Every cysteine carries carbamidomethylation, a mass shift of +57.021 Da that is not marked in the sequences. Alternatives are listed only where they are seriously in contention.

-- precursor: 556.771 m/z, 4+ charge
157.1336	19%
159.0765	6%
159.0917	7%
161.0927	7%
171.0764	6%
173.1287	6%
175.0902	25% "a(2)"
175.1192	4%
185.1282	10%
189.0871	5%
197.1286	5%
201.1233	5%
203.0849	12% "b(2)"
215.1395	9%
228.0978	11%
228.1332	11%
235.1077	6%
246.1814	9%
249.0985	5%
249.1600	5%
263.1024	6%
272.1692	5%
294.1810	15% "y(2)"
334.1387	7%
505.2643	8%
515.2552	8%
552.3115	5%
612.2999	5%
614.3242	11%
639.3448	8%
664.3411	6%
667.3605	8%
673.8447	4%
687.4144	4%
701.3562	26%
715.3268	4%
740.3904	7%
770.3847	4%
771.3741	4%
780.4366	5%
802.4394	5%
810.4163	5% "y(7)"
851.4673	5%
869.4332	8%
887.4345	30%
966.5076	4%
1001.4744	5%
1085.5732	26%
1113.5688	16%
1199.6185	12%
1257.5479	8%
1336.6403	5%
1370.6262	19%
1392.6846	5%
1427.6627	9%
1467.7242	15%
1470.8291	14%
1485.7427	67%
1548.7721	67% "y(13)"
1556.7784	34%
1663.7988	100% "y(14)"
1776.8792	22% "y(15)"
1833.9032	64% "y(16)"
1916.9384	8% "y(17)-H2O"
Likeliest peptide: MASTGIDGYRPQHGSCVIFK (90%)
Modified residues: only the fixed ones
Backbone bonds with an ion: 7 of 19
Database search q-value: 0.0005
Organism: Nematostella vectensis
Observed mass: 2223.055 Da

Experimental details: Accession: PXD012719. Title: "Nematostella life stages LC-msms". This one is from Nematostella vectensis. Peptides were generated by digestion with trypsin. The instrument used was Q Exactive. Where isotope peaks gave a fragment's charge, it was converted to its singly charged m/z.